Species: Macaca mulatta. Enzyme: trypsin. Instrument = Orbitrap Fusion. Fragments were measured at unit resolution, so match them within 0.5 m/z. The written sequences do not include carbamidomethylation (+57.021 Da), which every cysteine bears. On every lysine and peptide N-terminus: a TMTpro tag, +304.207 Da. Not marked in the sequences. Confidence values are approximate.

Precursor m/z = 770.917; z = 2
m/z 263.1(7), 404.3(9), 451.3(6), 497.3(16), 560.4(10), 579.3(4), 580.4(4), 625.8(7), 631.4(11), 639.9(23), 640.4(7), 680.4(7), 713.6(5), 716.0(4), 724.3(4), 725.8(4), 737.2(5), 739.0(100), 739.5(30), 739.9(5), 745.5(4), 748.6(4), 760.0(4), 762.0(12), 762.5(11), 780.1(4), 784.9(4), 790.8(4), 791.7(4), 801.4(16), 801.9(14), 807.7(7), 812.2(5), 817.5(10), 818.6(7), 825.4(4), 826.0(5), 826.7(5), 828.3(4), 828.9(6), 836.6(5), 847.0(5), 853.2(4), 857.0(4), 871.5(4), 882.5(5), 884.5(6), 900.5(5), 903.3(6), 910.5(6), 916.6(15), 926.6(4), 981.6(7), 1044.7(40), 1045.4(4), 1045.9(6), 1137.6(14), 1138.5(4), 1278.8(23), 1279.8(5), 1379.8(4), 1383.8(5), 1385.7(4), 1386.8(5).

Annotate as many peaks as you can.
y2 +PM(ox) at 263.1; y4 +PH at 497.3; y6 +VQ at 724.3; y7 +W at 910.5; y8 +A at 981.6; y10 +GV at 1137.6; b1 +V at 404.3; b3 +GV at 560.4; b4 +A at 631.4; b5 +W at 817.5; b6 +V at 916.6; b7 +Q at 1044.7; b9 +PH at 1278.8; b9^2 at 639.9; precursor-18^2 at 762.0; b5+i at 818.6; y10+i at 1138.5; b9+i at 1279.8

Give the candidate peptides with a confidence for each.
VGVAWVQPHPM(ox)
Confidence in the match: very high

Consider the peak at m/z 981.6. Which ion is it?
At m/z 981.6 the ion is y8, which denotes the last 8 residues (AWVQPHPM), charge 1+.